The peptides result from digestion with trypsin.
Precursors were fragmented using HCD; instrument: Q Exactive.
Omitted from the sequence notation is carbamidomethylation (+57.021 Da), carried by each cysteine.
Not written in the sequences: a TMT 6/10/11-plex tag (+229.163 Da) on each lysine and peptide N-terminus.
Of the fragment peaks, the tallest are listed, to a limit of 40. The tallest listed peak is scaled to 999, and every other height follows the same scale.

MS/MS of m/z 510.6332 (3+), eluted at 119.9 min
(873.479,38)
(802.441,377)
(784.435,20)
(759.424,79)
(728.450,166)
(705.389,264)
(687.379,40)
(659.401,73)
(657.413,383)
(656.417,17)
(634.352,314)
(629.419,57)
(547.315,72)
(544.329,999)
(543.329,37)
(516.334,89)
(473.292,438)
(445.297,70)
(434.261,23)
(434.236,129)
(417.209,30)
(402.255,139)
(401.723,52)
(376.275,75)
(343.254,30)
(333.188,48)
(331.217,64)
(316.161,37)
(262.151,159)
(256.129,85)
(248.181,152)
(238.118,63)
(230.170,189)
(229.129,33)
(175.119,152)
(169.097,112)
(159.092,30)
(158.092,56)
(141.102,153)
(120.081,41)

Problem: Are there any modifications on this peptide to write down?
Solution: Nope.

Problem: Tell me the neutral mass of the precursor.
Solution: With 1.00728 as the proton mass, (m/z − 1.00728) × 3 = 1528.878 Da.

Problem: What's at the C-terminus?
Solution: Arginine [R].

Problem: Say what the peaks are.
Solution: 175.119 is y1, 333.188 is y3, 434.236 is y4, 547.315 is y5, 634.352 is y6, 705.389 is y7, 802.441 is y8, 401.723 is y8++, 873.479 is y9, 331.217 is b1, 402.255 is b2, 473.292 is b3, 544.329 is b4, 657.413 is b5, 728.450 is b6, 158.092 is y1-NH3, 229.129 is y2-NH3, 316.161 is y3-NH3, 417.209 is y4-NH3, 687.379 is y7-H2O, 784.435 is y8-H2O, 445.297 is a3, 516.334 is a4, 629.419 is a5, 141.102 is AP-CO internal, 169.097 is AP internal, 238.118 is PAS-H2O internal, 256.129 is PAS internal, 230.170 is whole tag

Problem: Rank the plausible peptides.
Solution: TAAALAPASLTSAR (high, 99%)

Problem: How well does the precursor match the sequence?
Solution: Against the calculated m/z of 510.6331, the error is +0.1 ppm.

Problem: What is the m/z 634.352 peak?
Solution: m/z 634.352, ion y6, the last 6 residues (SLTSAR), charge 1+.

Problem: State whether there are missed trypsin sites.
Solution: No missed sites.

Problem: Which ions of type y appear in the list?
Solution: y1, y3, y4, y5, y6, y7, y8 and y9.